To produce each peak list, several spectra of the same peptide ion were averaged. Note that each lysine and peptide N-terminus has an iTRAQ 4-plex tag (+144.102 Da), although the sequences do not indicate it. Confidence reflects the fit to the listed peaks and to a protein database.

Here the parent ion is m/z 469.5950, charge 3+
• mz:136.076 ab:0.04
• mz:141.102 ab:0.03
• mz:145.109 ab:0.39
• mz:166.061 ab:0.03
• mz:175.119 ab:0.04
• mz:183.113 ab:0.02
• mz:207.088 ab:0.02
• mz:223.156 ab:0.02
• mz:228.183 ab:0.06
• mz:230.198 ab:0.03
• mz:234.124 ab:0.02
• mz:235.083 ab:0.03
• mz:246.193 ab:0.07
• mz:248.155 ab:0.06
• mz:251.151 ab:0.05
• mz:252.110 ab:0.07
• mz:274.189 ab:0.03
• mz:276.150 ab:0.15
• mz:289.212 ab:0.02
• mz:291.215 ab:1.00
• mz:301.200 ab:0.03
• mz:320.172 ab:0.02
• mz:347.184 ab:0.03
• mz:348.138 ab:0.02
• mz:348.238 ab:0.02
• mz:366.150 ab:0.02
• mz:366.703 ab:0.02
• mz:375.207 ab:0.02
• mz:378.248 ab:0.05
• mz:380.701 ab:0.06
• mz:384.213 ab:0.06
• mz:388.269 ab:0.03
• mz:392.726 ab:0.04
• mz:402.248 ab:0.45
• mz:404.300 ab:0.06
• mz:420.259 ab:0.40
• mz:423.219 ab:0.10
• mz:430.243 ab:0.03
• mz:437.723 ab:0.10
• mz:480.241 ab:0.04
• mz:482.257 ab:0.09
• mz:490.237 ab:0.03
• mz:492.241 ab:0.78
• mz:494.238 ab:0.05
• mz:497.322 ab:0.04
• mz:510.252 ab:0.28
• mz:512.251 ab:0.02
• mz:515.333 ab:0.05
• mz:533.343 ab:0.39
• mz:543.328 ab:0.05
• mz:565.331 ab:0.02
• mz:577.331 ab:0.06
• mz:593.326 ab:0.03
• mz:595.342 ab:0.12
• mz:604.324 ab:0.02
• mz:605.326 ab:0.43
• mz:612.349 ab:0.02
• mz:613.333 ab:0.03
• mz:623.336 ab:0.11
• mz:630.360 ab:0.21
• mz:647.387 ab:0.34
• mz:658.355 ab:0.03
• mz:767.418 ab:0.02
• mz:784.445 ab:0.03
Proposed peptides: {"MFSLHNLEK": "99%"}
PTMs: only the fixed ones | Calculated monoisotopic mass: 1405.7631 Da | Explained intensity: 84% | Order not shown by the fragments: none
Interpreted peaks: y1 291.215, y2 420.259, y3 533.343, y4 647.387, y5 784.445, y5(2+) 392.726, b1 276.150, b2 423.219, b3 510.252, b4 623.336, b5(2+) 380.701, b6(2+) 437.723, y1-NH3 274.189, y2-H2O 402.248, y3-H2O 515.333, y4-NH3 630.360, y5-NH3 767.418, y5-NH3(2+) 384.213, b3-H2O 492.241, b4-H2O 605.326, a1 248.155, a3 482.257, a4 595.342, internal LH-CO 223.156, internal LH 251.151, internal HN 252.110, internal HNLE 494.238, tag ion 145.109

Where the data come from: Biological source: Plasmodium falciparum. For these spectra the fragmentation method was HCD.